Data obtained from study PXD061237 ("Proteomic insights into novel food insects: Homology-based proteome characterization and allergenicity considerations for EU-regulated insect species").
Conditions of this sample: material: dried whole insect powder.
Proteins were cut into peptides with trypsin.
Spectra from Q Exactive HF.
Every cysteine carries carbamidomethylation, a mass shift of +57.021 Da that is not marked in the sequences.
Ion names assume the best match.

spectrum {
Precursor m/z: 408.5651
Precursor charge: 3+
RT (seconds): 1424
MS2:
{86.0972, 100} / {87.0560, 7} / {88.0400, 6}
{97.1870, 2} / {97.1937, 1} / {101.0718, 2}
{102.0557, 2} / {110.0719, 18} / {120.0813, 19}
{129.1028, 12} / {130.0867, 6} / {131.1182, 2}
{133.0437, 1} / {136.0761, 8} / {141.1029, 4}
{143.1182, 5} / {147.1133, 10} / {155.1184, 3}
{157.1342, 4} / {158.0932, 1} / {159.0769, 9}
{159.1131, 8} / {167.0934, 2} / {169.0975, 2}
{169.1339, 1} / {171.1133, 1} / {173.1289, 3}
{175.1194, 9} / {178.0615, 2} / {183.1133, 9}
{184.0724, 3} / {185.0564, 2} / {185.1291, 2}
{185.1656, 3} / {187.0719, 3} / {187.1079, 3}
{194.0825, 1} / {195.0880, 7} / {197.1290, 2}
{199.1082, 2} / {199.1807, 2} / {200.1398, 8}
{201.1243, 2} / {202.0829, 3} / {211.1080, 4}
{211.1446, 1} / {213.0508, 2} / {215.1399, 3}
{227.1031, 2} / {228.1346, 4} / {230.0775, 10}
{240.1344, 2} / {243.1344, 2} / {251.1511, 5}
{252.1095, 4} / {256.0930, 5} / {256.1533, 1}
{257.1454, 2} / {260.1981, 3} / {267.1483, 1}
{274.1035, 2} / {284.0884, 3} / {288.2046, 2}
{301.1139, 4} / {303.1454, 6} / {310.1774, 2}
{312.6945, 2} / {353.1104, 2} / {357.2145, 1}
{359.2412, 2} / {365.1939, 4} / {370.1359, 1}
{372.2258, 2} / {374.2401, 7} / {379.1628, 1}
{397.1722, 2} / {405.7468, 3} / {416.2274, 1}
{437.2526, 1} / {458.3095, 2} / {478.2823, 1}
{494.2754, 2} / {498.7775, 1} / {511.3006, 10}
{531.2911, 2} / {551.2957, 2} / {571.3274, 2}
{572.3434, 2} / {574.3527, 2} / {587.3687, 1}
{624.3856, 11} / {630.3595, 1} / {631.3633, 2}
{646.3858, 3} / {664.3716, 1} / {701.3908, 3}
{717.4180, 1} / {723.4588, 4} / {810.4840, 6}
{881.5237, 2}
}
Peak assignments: {"y1+ +K": 147.1133, "y2+ +L": 260.1981, "y3+ +N": 374.2401, "y4+ +H": 511.3006, "y4++": 256.1533, "y5+ +L": 624.3856, "y5++": 312.6945, "y6+ +V": 723.4588, "y7+ +S": 810.4840, "y7++": 405.7468, "y8+ +A": 881.5237, "y9++ +D": 498.7775, "b2+ +LN": 228.1346, "y1-H2O+": 129.1028, "y1-NH3+": 130.0867, "y3-NH3+": 357.2145, "y4-NH3+": 494.2754, "b2-NH3+": 211.1080, "b4-NH3+": 397.1722, "a2+": 200.1398, "int. AS": 159.0769, "int. SV-CO": 159.1131, "int. SV-H2O": 169.0975, "int. DA": 187.0719, "int. SV": 187.1079, "int. ND-CO": 202.0829, "int. ND": 230.0775, "int. LH": 251.1511, "int. HN": 252.1095, "int. DAS-H2O": 256.0930, "int. DAS": 274.1035, "int. NDA": 301.1139, "int. LHN": 365.1939, "int. SVLH": 437.2526, "int. LHNL": 478.2823, "L/I immonium": 86.0972, "N immonium": 87.0560, "D immonium": 88.0400, "H immonium": 110.0719}
Putative peptide: LNDASVLHNLK
Confidence: 99%
Monoisotopic mass: 1222.6670 Da
Precursor mass error: +5.3 ppm
Explained intensity: 64%
Cleavages seen: 9 of 10
Observed mass: 1222.673 Da
Stretches of unproven order: L1-N2